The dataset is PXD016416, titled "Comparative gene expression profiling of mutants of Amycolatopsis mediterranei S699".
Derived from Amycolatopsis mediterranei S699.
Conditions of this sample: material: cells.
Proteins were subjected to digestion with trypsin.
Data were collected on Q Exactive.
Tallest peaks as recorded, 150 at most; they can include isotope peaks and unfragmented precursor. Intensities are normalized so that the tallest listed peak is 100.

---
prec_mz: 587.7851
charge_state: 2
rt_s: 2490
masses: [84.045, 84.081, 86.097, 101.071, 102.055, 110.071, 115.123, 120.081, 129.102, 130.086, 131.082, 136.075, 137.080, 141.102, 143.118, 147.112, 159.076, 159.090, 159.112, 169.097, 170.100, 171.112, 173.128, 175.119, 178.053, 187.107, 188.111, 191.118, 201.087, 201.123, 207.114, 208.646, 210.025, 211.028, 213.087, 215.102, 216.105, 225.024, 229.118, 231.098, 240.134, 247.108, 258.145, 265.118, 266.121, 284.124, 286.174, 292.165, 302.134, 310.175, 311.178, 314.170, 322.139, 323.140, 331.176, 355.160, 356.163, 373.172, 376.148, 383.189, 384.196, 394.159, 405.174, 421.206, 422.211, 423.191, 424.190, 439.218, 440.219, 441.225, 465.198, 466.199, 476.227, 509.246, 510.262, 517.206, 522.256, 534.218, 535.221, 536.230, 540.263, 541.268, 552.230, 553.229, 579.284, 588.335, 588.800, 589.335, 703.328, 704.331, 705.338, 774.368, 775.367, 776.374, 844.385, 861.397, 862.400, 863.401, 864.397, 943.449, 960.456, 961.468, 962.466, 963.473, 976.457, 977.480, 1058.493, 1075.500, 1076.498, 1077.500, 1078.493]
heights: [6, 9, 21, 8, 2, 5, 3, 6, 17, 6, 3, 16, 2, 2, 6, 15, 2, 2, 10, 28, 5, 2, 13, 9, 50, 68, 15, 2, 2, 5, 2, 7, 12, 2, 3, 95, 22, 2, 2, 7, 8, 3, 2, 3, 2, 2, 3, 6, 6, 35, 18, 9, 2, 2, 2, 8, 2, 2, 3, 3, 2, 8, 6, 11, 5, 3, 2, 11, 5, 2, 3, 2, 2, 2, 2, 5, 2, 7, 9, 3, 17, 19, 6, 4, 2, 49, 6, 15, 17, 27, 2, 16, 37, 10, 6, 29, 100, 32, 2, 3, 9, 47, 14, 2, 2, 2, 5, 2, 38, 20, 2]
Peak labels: y1 at 147.112, y2 at 310.175, y3 at 439.218, y4 at 540.263, y5 at 703.328, y6 at 774.368, y7 at 861.397, y8 at 960.456, y9 at 1075.500, b2 at 215.102, b3 at 314.170, y1-18 at 129.102, y1-17 at 130.086, y2-18 at 292.165, y3-18 at 421.206, y4-18 at 522.256, b4-18 at 383.189, a2 at 187.107, a3 at 286.174, VSA-18 internal at 240.134, VSA internal at 258.145, DVS-18 internal at 284.124, DVS internal at 302.134, SAY internal at 322.139, DVSA internal at 373.172, YTE-18 internal at 376.148, YTE internal at 394.159, AYTE internal at 465.198, imm(E-18) at 84.045, imm(K-17) at 84.081, imm(E) at 102.055, imm(Y) at 136.075, imm(Y) 13C at 137.080, a2 13C at 188.111, b2 13C at 216.105, y3-18 13C at 422.211, y3 13C at 440.219, y3 13C2 at 441.225
ID: VDVSAYTEYK [0.99]
Modifications: none | Molecular formula: C53H79N11O19 | Share of listed intensity explained: 39% | Protein match: LmbE family protein (RAM_03225, A0A9R0NR70) | Residues: 195-204 | Observed mass: 1173.556 Da